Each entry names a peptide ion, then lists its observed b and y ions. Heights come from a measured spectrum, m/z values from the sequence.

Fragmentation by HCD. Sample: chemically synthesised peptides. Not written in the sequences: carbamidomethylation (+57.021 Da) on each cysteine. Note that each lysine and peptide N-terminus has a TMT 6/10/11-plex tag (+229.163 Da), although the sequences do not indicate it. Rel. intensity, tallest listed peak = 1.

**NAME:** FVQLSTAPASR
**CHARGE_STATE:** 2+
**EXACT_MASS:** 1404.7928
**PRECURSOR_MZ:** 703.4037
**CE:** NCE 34
#  mass  abundance  label
1  377.239  1.000  b1
2  175.119  0.530  y1
3  476.307  0.530  b2
4  604.366  0.520  b3
5  689.358  0.370  y7
6  430.241  0.340  y4
7  1029.569  0.310  y10
8  930.500  0.300  y9
9  717.450  0.270  b4
10  976.567  0.260  b7
11  802.442  0.250  y8
12  905.529  0.150  b6
13  501.278  0.140  y5
14  804.482  0.140  b5
15  602.326  0.120  y6
16  262.151  0.060  y2
17  1231.688  0.060  b10
18  1144.656  0.030  b9
19  333.188  0.020  y3

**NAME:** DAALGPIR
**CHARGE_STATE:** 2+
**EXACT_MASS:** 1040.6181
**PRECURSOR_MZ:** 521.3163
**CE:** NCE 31
#  mass  abundance  label
1  657.377  1.000  b5
2  175.119  0.650  y1
3  697.436  0.580  y7
4  600.355  0.430  b4
5  345.197  0.370  b1
6  487.271  0.350  b3
7  867.514  0.310  b7
8  416.234  0.130  b2
9  442.277  0.120  y4
10  626.398  0.120  y6
11  555.361  0.100  y5
12  754.430  0.080  b6
13  385.256  0.050  y3

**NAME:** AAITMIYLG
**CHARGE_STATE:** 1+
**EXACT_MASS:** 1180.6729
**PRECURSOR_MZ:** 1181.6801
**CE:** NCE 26
#  mass  abundance  label
1  830.501  1.000  b6
2  993.564  0.840  b7
3  1106.648  0.660  b8
4  717.417  0.540  b5
5  485.328  0.240  b3
6  586.376  0.240  b4
7  372.244  0.090  b2
8  301.207  0.040  b1

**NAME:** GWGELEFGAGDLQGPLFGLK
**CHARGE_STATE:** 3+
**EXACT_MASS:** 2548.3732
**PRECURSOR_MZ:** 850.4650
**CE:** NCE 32
#  mass  abundance  label
1  546.381  1.000  y3
2  960.608  0.690  y7
3  901.462  0.530  b6
4  376.276  0.510  y1
5  693.450  0.460  y4
6  903.586  0.370  y6
7  1348.637  0.290  b11
8  1048.530  0.280  b7
9  452.297  0.220  y6^2
10  489.360  0.210  y2
11  772.419  0.180  b5
12  1088.667  0.170  y8
13  1105.552  0.150  b8
14  1176.589  0.150  b9
15  1461.721  0.140  b12
16  659.335  0.120  b4
17  1589.780  0.110  b13
18  1646.801  0.110  b14
19  806.534  0.090  y5
20  480.808  0.060  y7^2
21  1233.610  0.050  b10

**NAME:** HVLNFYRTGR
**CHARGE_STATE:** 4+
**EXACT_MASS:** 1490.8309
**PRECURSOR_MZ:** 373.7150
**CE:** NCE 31
#  mass  abundance  label
1  367.229  1.000  b1
2  457.236  0.820  y7^2
3  513.778  0.680  y8^2
4  466.298  0.330  b2
5  400.214  0.210  y6^2
6  184.118  0.180  b1^2
7  333.188  0.100  y3
8  563.312  0.100  y9^2
9  175.119  0.070  y1
10  326.680  0.070  y5^2
11  232.140  0.040  y2
12  347.216  0.040  b4^2
13  233.652  0.030  b2^2
14  245.148  0.020  y4^2
15  579.382  0.020  b3
16  693.424  0.020  b4
17  652.353  0.010  y5

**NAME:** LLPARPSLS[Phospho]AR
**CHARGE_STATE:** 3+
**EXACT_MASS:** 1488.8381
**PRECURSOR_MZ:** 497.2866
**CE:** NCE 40
#  mass  abundance  label
1  456.338  1.000  b2
2  175.119  0.770  y1
3  343.254  0.530  b1
4  390.768  0.510  b5^2
5  246.156  0.230  y2
6  624.428  0.230  b4
7  539.353  0.220  b8^2
8  482.811  0.150  b7^2

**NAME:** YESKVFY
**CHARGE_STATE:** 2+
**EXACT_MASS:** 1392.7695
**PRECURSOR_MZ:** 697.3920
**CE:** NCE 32
#  mass  abundance  label
1  606.855  1.000  b6^2
2  533.321  0.960  b5^2
3  483.787  0.520  b4^2
4  522.276  0.460  b2
5  872.508  0.370  y5
6  1001.551  0.350  y6
7  393.234  0.290  b1
8  609.308  0.130  b3
9  785.476  0.120  y4
10  182.081  0.040  y1
11  329.150  0.040  y2
12  966.566  0.040  b4
13  1065.635  0.040  b5

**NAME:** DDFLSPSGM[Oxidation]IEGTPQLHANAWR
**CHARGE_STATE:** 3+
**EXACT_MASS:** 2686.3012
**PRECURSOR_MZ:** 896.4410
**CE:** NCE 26
#  mass  abundance  label
1  807.409  1.000  b5
2  546.789  0.919  y9^2
3  1092.570  0.838  y9
4  720.377  0.406  b4
5  754.374  0.351  y6
6  617.315  0.297  y5
7  1250.639  0.270  y11
8  1195.550  0.243  b9
9  625.823  0.216  y11^2
10  867.458  0.216  y7
11  546.278  0.189  y4
12  1048.515  0.189  b8
13  690.344  0.162  y12^2
14  746.886  0.162  y13^2
15  940.957  0.162  y17^2
16  1379.682  0.162  y12
17  991.493  0.135  b7
18  1036.004  0.135  b17^2
19  175.119  0.108  y1
20  361.198  0.108  y2
21  377.691  0.108  y6^2
22  432.235  0.108  y3
23  460.224  0.108  b2
24  597.312  0.108  y10^2
25  607.292  0.108  b3
26  1595.746  0.108  b13
27  434.233  0.081  y7^2
28  848.915  0.081  y15^2
29  1308.634  0.081  b10
30  984.473  0.054  y18^2

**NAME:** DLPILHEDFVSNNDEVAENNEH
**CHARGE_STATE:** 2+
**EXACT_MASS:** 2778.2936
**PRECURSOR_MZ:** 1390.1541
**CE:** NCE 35
#  mass  abundance  label
1  781.502  1.000  b5
2  345.197  0.990  b1
3  668.418  0.990  b4
4  458.281  0.970  b2
5  156.077  0.660  y1
6  1162.631  0.580  b8
7  713.285  0.560  y6
8  513.205  0.430  y4
9  918.561  0.430  b6
10  642.248  0.400  y5
11  1408.767  0.390  b10
12  555.334  0.370  b3
13  1034.015  0.340  b16^2
14  984.481  0.320  b15^2
15  1047.604  0.310  b7
16  919.960  0.300  b14^2
17  399.162  0.290  y3
18  1371.541  0.230  y12
19  1170.466  0.220  y10
20  1309.699  0.210  b9
21  812.353  0.180  y7
22  1056.423  0.180  y9
23  1134.055  0.180  b18^2
24  1312.619  0.180  b21^2
25  1838.912  0.160  b14
26  941.396  0.130  y8
27  285.119  0.110  y2

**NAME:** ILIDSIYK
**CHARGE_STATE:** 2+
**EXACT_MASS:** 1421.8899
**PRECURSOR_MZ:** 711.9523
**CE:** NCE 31
#  mass  abundance  label
1  739.455  1.000  y4
2  684.449  0.867  b4
3  1080.650  0.822  y7
4  343.254  0.733  b1
5  456.338  0.600  b2
6  854.482  0.533  y5
7  967.566  0.467  y6
8  539.339  0.400  y2
9  569.422  0.378  b3
10  376.276  0.289  y1
11  884.565  0.222  b6
12  771.481  0.200  b5
13  1047.629  0.200  b7
14  652.423  0.044  y3

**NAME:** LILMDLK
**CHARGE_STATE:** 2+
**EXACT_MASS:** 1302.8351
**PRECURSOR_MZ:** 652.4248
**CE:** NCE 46
#  mass  abundance  label
1  343.254  1.000  b1
2  456.338  0.560  b2
3  489.360  0.450  y2
4  376.276  0.290  y1
5  569.422  0.250  b3
6  815.490  0.240  b5
7  604.387  0.120  y3
8  735.427  0.110  y4
9  848.511  0.080  y5
10  700.463  0.060  b4
11  961.595  0.040  y6
12  928.574  0.010  b6

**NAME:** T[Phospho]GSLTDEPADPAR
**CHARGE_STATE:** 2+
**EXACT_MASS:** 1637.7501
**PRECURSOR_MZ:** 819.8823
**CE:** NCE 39
#  mass  abundance  label
1  343.209  1.000  y3
2  175.119  0.220  y1
3  626.326  0.090  y6
4  755.368  0.080  y7
5  411.184  0.030  b1
6  971.443  0.020  y9
7  1228.580  0.020  y12
8  870.395  0.010  y8
9  884.396  0.010  b6